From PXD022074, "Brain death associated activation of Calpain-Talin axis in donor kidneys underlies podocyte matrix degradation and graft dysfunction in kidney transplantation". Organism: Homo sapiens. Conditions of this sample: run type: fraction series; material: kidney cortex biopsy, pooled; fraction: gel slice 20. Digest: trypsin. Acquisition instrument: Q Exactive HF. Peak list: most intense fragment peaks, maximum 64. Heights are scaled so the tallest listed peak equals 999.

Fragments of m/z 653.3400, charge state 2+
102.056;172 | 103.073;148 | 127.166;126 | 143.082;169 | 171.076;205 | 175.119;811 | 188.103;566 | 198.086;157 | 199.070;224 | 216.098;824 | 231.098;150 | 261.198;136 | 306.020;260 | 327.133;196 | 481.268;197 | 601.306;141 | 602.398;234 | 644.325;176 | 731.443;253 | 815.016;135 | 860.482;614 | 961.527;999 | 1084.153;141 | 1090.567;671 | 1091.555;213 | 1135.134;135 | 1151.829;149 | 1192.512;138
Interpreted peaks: 102.056 Imm-E; 175.119 y1; 188.103 a2; 198.086 b2-H2O; 199.070 b2-NH3; 216.098 b2; 231.098 int(TE); 327.133 b3-H2O; 481.268 y8++; 602.398 y5; 644.325 precursor-H2O++; 731.443 y6; 860.482 y7; 961.527 y8; 1090.567 y9
Best hit: NTETEESLVKR
Chance of being right: 0.90
Precursor error: +6.3 ppm
Share of listed intensity explained: 75%
Cleavages seen: 6 of 10
From protein: Guanylate kinase (GUK1, Q16774)
Protein positions: 138-148
Protein's organism: Homo sapiens
Order not fixed by the main ion series: N1-T2, S7-K10